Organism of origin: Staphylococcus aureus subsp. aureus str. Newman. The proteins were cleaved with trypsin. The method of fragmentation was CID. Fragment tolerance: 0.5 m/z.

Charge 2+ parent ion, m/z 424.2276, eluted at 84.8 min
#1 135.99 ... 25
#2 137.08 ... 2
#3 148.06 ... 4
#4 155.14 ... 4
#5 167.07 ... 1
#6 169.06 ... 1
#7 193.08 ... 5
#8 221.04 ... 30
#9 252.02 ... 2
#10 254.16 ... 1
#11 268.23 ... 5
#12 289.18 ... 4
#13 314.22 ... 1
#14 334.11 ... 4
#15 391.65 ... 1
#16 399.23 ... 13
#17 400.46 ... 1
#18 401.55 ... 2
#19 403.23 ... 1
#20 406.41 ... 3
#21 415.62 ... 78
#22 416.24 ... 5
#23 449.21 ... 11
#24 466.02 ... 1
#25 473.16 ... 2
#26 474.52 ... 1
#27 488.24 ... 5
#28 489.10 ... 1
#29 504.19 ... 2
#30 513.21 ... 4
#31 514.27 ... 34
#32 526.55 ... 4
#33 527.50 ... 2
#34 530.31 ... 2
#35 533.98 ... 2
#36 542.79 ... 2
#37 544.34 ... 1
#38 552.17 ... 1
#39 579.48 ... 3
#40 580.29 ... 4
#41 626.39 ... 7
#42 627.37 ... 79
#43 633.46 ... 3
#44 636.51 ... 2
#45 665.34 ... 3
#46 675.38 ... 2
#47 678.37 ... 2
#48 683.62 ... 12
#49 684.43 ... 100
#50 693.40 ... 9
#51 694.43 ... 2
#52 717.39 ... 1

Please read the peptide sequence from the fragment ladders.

From precursor m/z 424.2276 and charge 2+, the neutral mass comes to 846.441 Da.

y-ion ladder, read starting at the C-terminus, from H2O plus a proton (19.018):
y ion 155.14: +136.12 = residues left unassigned
y ion 268.23: +113.09 = L/I
y ion 399.23: +131.00 = M
y ion 514.27: +115.04 = D
y ion 627.37: +113.10 = L/I
y ion 684.43: +57.06 = G
Between the last y ion and the whole peptide (MH+): 163.02 = Y

The b ions, taken from the N-terminus, build up from a proton (1.007):
b2 221.04: +220.03 = a gap consistent with G + Y
b3 334.11: +113.07 = L/I
b4 449.21: +115.10 = D
b5 580.29: +131.08 = M
b6 693.40: +113.11 = L/I
Between the last b ion and the whole peptide (MH+ - H2O): 136.04 = residues left unassigned

So far the sequence reads YGLDML(136.12 Da), with masses in place of the unread parts. Leu and Ile weigh the same, so both are written L.

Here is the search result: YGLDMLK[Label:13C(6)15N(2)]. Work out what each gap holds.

K[Label:13C(6)15N(2)] accounts for the 136.12 gap (calc. 136.109).
Calculated mass 846.440 Da; observed 846.441 Da.

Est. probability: 99%
Fragment annotation: 155.14 -> y1, 268.23 -> y2, 399.23 -> y3, 514.27 -> y4, 627.37 -> y5, 684.43 -> y6, 221.04 -> b2, 334.11 -> b3, 449.21 -> b4, 580.29 -> b5, 693.40 -> b6, 193.08 -> a2, 665.34 -> a6, 415.62 -> precursor-18^2, 694.43 -> b6 M+1